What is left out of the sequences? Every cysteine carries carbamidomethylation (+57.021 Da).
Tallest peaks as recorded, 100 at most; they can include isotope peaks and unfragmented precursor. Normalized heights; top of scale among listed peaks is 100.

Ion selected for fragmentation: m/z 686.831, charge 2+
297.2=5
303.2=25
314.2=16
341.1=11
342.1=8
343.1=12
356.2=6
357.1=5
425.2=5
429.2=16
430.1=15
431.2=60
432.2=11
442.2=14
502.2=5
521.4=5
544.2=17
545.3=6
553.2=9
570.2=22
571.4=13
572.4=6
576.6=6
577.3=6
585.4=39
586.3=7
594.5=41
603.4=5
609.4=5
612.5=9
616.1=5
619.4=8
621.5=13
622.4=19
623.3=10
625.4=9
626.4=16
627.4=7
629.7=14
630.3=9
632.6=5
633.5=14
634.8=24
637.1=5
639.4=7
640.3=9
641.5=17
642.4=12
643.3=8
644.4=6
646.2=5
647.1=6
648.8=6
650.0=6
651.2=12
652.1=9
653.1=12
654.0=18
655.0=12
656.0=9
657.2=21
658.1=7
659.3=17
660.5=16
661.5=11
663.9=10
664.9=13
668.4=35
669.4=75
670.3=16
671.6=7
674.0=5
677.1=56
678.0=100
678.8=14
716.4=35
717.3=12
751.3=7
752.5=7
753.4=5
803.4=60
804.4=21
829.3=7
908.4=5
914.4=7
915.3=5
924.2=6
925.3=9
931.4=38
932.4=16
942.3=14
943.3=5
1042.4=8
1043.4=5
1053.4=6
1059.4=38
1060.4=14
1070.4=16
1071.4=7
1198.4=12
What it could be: {"NAQQQSGDIQGAR": "99%"}
Calculated mass: 1371.6491 Da; Intensity explained: 49%; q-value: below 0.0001; Observed mass: 1371.647 Da
Ions assigned: 297.2 is b3-NH3, 303.2 is y3, 314.2 is b3, 425.2 is b4-NH3, 431.2 is y4, 432.2 is y4 iso1, 442.2 is b4, 544.2 is y5, 545.3 is y5 iso1, 553.2 is b5-NH3, 570.2 is b5, 585.4 is y11-H2O 2+, 594.5 is y11 2+, 640.3 is b6-NH3, 657.2 is b6, 658.1 is b6 iso1, 659.3 is y6, 678.0 is prec-H2O 2+, 716.4 is y7, 717.3 is y7 iso1, 803.4 is y8, 804.4 is y8 iso1, 829.3 is b8, 925.3 is b9-NH3, 931.4 is y9, 932.4 is y9 iso1, 942.3 is b9, 943.3 is b9 iso1, 1053.4 is b10-NH3, 1059.4 is y10, 1060.4 is y10 iso1, 1070.4 is b10, 1071.4 is b10 iso1, 1198.4 is b12

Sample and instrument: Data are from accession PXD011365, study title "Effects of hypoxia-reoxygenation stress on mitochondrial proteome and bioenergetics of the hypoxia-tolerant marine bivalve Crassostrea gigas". The origin of the sample is Magallana gigas. The proteins underwent trypsin digestion. Fragment masses are of low resolution, good to about 0.5 m/z.